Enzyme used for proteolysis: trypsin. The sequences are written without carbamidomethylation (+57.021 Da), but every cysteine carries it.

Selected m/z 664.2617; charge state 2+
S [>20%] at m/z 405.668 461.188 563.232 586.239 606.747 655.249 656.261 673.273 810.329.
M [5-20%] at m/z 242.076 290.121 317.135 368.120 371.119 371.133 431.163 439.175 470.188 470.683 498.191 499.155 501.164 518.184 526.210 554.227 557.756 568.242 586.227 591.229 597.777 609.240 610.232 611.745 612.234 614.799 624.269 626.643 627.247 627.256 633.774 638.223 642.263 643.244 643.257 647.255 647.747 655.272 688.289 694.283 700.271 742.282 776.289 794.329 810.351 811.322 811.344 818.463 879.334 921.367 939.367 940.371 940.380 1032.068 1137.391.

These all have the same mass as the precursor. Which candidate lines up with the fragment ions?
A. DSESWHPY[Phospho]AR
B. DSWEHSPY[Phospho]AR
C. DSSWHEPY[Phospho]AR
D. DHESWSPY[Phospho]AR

Choice B, DSWEHSPY[Phospho]AR. b and y ions matched to peaks: 4 for A, 11 for B, 4 for C and 5 for D.

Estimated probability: 99%
Marked peaks: {"371.133": "b3-H2O", "405.668": "y6^2+", "461.188": "y7-H2O^2+", "470.188": "y7^2+", "518.184": "b4", "554.227": "y8-H2O^2+", "563.232": "y8^2+", "586.239": "y4", "606.747": "y9^2+", "627.256": "a5", "655.249": "b5", "673.273": "y5", "742.282": "b6", "810.329": "y6", "921.367": "y7-H2O", "939.367": "y7"}